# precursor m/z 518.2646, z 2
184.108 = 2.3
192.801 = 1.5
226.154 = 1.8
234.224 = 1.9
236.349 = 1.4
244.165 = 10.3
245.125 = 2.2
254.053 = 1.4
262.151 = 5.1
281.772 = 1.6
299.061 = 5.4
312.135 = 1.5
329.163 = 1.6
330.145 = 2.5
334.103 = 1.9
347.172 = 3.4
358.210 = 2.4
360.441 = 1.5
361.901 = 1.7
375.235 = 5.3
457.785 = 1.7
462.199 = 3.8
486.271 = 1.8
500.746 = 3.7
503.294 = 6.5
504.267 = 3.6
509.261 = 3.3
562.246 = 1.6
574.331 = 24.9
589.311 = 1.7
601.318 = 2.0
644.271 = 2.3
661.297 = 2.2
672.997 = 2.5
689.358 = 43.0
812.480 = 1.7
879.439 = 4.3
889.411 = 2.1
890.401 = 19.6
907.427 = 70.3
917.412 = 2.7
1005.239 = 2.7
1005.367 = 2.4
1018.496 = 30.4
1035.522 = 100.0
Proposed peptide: KW[Dioxidation]DAQLSR
Probability correct: 90%
Next best: none close
Calculated monoisotopic mass: 1034.5145 Da | Error: +0.1 ppm | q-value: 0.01 | Protein: Nucleoporin NUP82 (NUP82, P40368) | Location: 587-594 | Taxon: Saccharomyces cerevisiae | Residues the ladder does not order: S7-R8
What each peak is: 262.15 (y(2)), 375.24 (y(3)), 503.29 (y(4)), 574.33 (y(5)), 689.36 (y(6)), 907.43 (y(7)), 347.17 (b(2)), 462.20 (b(3)), 661.30 (b(5)), 245.13 (y(2)-17), 358.21 (y(3)-17), 486.27 (y(4)-17), 889.41 (y(7)-18), 890.40 (y(7)-17), 329.16 (b(2)-18), 330.15 (b(2)-17), 644.27 (b(5)-17), 509.26 (p-18^2), 1035.52 (p), 334.10 (int(W[Dioxidation]D))

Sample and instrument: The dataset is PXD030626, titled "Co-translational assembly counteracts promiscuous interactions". Source organism: Saccharomyces cerevisiae. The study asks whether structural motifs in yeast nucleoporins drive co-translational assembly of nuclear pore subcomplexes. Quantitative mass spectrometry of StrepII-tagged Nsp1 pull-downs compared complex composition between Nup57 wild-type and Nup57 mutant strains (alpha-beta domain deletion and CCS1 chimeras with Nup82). Sample conditions: material: affinity pull-down eluate. Proteins were digested with trypsin. The mass spectrometer used for acquisition was Orbitrap Fusion Lumos. Multiply charged fragments may be listed at their singly charged m/z, since the data were charge-deconvoluted.